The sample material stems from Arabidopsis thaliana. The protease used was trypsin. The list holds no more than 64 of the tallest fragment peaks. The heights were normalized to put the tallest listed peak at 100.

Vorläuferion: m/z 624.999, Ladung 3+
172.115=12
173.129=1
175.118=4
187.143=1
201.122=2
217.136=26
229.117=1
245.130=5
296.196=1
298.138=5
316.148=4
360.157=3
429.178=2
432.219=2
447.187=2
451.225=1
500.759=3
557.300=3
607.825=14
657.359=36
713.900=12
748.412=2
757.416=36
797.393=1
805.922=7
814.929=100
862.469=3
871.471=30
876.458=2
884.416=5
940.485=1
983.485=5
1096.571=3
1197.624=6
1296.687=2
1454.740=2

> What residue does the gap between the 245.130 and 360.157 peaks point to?
Difference 115.027, in line with aspartate (D) (residue mass 115.027).

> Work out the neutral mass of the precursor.
The calculation (m/z − 1.00728) × 3 returns 1871.975 Da.

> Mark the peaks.
173.129 → internal SI-CO
175.118 → y1
201.122 → internal SI
217.136 → a2
229.117 → internal LD
245.130 → b2
298.138 → internal LDS-H2O
316.148 → internal LDS
360.157 → b3
429.178 → b4-H2O
432.219 → y3
447.187 → b4
451.225 → y7++
500.759 → y8++
557.300 → y9++
607.825 → y10++
657.359 → y11++
713.900 → y12++
748.412 → y13-H2O++
757.416 → y13++
805.922 → y14-H2O++
814.929 → y14++
862.469 → y15-H2O++
871.471 → y15++
884.416 → y7-NH3
983.485 → y8-NH3
1096.571 → y9-NH3
1197.624 → y10-NH3
1296.687 → y11-NH3

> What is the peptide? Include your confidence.
1) MLDSIVTLVSRPEQER, near certain, 99%

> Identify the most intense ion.
m/z 814.929 is y14++: the last 14 residues (DSIVTLVSRPEQER), charge 2+.

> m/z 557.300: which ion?
The ion y9++ gives the peak at m/z 557.300; it corresponds to the last 9 residues (LVSRPEQER), charge 2+.

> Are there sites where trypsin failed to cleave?
There are none.